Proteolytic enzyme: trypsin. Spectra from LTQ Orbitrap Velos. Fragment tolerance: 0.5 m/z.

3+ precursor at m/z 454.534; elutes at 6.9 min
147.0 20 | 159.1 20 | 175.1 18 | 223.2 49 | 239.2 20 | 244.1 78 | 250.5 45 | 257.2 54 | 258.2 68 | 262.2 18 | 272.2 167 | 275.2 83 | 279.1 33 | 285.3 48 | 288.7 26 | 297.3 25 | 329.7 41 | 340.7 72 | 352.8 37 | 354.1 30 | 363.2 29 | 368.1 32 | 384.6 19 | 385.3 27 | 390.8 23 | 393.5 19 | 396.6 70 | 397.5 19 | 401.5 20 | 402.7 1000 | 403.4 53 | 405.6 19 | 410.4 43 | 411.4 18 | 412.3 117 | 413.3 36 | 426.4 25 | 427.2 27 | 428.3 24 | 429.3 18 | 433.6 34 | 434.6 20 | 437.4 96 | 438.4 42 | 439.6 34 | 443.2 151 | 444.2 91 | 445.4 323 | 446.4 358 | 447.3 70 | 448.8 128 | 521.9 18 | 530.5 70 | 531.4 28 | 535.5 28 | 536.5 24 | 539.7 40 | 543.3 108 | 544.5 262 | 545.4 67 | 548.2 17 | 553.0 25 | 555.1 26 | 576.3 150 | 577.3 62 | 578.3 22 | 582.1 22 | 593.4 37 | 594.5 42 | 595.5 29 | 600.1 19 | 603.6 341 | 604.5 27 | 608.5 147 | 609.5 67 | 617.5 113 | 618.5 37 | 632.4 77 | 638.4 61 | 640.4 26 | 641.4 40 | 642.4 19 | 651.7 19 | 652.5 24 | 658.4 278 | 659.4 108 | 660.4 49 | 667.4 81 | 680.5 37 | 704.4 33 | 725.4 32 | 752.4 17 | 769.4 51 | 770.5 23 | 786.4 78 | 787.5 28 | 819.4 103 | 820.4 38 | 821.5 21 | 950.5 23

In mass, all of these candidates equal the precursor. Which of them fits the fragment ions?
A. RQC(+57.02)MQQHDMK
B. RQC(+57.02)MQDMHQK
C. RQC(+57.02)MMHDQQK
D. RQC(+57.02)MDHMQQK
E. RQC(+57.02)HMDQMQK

Final answer: B, RQC(+57.02)MQDMHQK.

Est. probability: 99%
Peak identities:
275.2  y2
412.3  y3
543.3  y4
272.2  y4(2+)
658.4  y5
329.7  y5(2+)
786.4  y6
603.6  y9(2+)
402.7  y9(3+)
285.3  b2
445.4  b3
576.3  b4
704.4  b5
352.8  b5(2+)
819.4  b6
950.5  b7
544.5  b8(2+)
608.5  b9(2+)
427.2  b3-H2O
448.8  parent-H2O(3+)
413.3  y3 iso1
577.3  b4 iso1
659.4  y5 iso1
787.5  y6 iso1
820.4  b6 iso1